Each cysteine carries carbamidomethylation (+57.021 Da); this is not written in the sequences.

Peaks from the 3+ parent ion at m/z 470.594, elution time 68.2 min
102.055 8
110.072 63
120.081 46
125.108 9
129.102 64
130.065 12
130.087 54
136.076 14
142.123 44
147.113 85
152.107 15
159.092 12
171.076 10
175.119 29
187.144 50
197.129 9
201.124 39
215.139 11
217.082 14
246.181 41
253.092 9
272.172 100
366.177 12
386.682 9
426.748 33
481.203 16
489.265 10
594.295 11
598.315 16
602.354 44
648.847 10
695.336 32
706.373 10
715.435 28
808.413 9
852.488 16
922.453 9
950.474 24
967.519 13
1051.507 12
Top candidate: LTDIDHLLNEVK (99%)
PTMs: none; Matched intensity: 61%; Backbone bonds with an ion: 9 of 11; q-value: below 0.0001; Protein's organism: Dreissena polymorpha
Marked peaks: 102.06 imm E, 110.07 imm H, 129.10 y1-H2O, 130.09 y1-NH3, 147.11 y1, 187.14 a2, 197.13 b2-H2O, 215.14 b2, 217.08 TD internal, 246.18 y2, 253.09 DH internal, 366.18 IDH internal, 426.75 y7^2+, 481.20 DIDH internal, 489.27 y4, 598.32 y10^2+, 602.35 y5, 648.85 y11^2+, 695.34 b6, 715.44 y6, 808.41 b7, 852.49 y7, 967.52 y8

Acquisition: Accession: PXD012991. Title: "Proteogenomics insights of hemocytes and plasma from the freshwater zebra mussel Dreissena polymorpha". Organism(s): Dreissena polymorpha. Digestion: trypsin. For these measurements the instrument was Q Exactive.